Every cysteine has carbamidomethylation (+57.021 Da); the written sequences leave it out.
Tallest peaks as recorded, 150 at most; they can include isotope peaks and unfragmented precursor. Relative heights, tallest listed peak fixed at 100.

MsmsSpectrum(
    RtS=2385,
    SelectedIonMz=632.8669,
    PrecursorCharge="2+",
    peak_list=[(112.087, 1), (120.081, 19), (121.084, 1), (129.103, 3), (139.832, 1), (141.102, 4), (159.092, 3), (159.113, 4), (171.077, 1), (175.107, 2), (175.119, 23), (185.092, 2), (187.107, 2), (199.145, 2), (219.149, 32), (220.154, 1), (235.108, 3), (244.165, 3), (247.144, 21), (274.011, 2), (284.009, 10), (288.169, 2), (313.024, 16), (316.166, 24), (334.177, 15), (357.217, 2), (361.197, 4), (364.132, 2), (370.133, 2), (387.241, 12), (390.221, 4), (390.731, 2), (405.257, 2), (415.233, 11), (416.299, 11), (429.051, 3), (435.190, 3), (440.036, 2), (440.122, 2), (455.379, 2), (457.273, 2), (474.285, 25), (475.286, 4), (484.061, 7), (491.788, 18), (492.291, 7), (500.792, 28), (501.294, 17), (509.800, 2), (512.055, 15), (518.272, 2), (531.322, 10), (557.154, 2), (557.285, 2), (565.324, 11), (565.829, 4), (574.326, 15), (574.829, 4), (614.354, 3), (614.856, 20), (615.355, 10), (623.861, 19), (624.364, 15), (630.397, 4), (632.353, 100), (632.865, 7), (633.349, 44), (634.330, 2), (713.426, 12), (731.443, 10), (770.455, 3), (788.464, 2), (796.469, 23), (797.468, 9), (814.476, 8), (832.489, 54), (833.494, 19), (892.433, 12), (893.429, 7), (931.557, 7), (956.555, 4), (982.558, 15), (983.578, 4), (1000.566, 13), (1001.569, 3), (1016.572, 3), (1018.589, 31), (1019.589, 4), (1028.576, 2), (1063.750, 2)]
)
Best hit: VFSVTTVDLKR
ID confidence: 99%
Mods: none | Calculated monoisotopic mass: 1263.7187 Da | Explained intensity: 48% | Stretches of unproven order: V1-F2, L9-K10
Peaks accounted for: imm R-NH3 at 112.087, imm F at 120.081, imm F+i at 121.084, SV-CO internal at 159.113, y1 at 175.119, SV internal at 187.107, a2 at 219.149, a2+i at 220.154, FS internal at 235.108, b2 at 247.144, b3-H2O at 316.166, b3 at 334.177, y6-H2O^2 at 357.217, b4-H2O at 415.233, y3 at 416.299, y8-H2O^2 at 457.273, y9-H2O^2 at 500.792, y9-H2O^2+i at 501.294, y9^2 at 509.800, y4 at 531.322, y10-H2O^2 at 574.326, y10-H2O^2+i at 574.829, p-H2O^2 at 623.861, p-H2O^2+i at 624.364, y5 at 630.397, p^2 at 632.865, y6-H2O at 713.426, y6 at 731.443, y7-H2O at 814.476, y7 at 832.489, y7+i at 833.494, y8 at 931.557, y9 at 1018.589, y9+i at 1019.589

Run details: The biological source of the sample is Homo sapiens. Precursor fragmentation: HCD.